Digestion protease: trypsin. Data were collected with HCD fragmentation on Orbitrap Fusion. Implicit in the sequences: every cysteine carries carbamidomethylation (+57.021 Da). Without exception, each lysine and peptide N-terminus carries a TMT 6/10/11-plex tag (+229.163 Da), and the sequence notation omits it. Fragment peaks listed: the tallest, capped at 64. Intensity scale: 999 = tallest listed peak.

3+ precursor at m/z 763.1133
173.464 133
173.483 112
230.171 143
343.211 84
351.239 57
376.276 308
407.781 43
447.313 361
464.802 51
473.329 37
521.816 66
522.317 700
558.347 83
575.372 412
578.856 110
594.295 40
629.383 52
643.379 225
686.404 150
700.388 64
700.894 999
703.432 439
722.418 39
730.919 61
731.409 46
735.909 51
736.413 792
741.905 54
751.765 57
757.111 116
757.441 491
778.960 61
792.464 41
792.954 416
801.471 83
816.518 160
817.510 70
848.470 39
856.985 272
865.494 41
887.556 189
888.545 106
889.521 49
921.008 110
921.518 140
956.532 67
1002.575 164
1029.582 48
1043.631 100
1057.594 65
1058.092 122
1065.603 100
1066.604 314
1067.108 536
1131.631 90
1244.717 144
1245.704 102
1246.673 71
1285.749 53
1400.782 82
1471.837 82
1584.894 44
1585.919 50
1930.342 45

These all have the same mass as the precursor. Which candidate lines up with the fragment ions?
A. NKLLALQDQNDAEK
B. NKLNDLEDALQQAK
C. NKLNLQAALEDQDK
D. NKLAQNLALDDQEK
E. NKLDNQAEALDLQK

NKLNDLEDALQQAK, candidate B. The b and y ions that match come to 4 for A, 25 for B, 5 for C, 4 for D and 7 for E.

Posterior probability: 0.99
Peaks accounted for: 230.171 -> whole tag; 351.239 -> b2++; 376.276 -> y1; 407.781 -> b3++; 447.313 -> y2; 464.802 -> b4++; 522.317 -> b5++; 558.347 -> y3-NH3; 575.372 -> y3; 578.856 -> b6++; 643.379 -> b7++; 686.404 -> y4-NH3; 700.894 -> b8++; 703.432 -> y4; 736.413 -> b9++; 757.111 -> prec-H2O+++; 757.441 -> prec-NH3+++; 792.954 -> b10++; 816.518 -> y5; 848.470 -> b11-NH3++; 856.985 -> b11++; 887.556 -> y6; 921.008 -> b12++; 921.518 -> b12++ 13C; 956.532 -> b13++; 1002.575 -> y7; 1043.631 -> b5; 1131.631 -> y8; 1244.717 -> y9; 1285.749 -> b7; 1400.782 -> b8; 1584.894 -> b10